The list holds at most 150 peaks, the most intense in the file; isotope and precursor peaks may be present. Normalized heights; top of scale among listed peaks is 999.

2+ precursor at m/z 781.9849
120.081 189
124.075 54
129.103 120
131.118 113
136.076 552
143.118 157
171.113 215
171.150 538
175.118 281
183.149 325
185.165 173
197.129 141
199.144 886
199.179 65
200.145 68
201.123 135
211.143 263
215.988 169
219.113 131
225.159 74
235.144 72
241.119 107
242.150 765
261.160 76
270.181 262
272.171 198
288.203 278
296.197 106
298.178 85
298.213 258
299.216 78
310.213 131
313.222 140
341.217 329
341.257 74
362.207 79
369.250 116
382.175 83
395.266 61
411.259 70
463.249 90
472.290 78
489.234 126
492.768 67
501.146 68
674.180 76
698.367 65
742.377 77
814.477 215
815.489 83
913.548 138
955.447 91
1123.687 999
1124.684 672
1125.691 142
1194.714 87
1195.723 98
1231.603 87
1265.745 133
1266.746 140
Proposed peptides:
  VVVAAPLVTQLSLPR | 0.99
Bonds covered: 9 of 14; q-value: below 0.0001; Protein's organism: Proteus mirabilis; Order not fixed by the main ion series: P6-L7, T9-L11, S12-L13
Assignments: 171.150 is a2; 175.118 is y1; 199.144 is b2; 200.145 is b2 M+1; 242.150 is int. VAA; 270.181 is int. VVA; 272.171 is y2; 298.178 is int. SLP; 298.213 is b3; 299.216 is b3 M+1; 310.213 is int. PLV; 341.217 is int. VVAA; 341.257 is a4; 369.250 is b4; 411.259 is int. PLVT; 472.290 is y4; 814.477 is y7; 913.548 is y8; 1123.687 is y10; 1124.684 is y10 M+1; 1125.691 is y10 M+2; 1194.714 is y11; 1195.723 is y11 M+1; 1265.745 is y12; 1266.746 is y12 M+1

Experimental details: Species listed for the study: Candida albicans and Proteus mirabilis HI4320. Protease used: trypsin. Instrument = Q Exactive HF.